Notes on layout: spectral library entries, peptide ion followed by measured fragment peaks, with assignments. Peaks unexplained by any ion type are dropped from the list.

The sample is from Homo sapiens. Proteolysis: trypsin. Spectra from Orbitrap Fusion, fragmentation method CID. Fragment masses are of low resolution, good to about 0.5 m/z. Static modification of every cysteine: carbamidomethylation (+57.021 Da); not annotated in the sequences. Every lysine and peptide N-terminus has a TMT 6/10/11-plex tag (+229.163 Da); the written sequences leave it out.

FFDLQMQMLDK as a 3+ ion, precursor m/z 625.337
<peaks>
376.18 <25> y1
491.27 <50> y2
506.41 <31> b6²⁺
570.57 <18> b7²⁺
586.33 <8> y3-H2O
604.12 <24> y3
635.98 <18> b8²⁺
692.48 <100> b9²⁺
735.13 <11> y4
752.22 <10> b4
880.55 <32> b5
881.61 <4> b5+i
1139.69 <14> b7
</peaks>
ID confidence: 99%

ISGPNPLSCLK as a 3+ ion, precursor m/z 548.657
<peaks>
325.24 <10> y3²⁺
343.30 <23> b1
368.70 <17> y4²⁺
376.28 <100> y1
377.27 <14> y1+i
398.34 <31> b6²⁺
454.95 <86> b7²⁺
464.82 <11> y6-H2O²⁺
473.95 <30> y6²⁺
489.28 <36> y2
490.27 <13> y2+i
498.35 <54> b8²⁺
542.78 <86> parent-H2O³⁺
569.38 <40> b9-H2O²⁺
578.32 <29> b9²⁺
625.83 <4> b10-H2O²⁺
635.03 <93> b10²⁺
649.31 <27> y3
698.46 <28> b5
699.59 <4> b5+i
718.42 <6> y4-H2O
719.40 <2> y4-H2O+i
736.43 <57> y4
737.50 <10> y4+i
908.61 <14> b7
909.63 <5> b7+i
995.53 <4> b8
996.59 <2> b8+i
1155.67 <3> b9
1156.67 <2> b9+i
</peaks>
ID confidence: 99%

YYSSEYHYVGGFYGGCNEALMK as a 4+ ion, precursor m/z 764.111
<peaks>
376.28 <28> y1
377.27 <5> y1+i
489.25 <2> y2-H2O
507.37 <57> y2
508.45 <16> y2+i
620.36 <25> y3
621.48 <8> y3+i
661.90 <3> b8²⁺
691.50 <15> y4
692.56 <4> y4+i
711.58 <16> b9²⁺
739.98 <5> b10²⁺
788.79 <100> y12²⁺
842.29 <30> b12²⁺
923.80 <27> b13²⁺
1060.94 <22> b16²⁺
</peaks>
ID confidence: 99%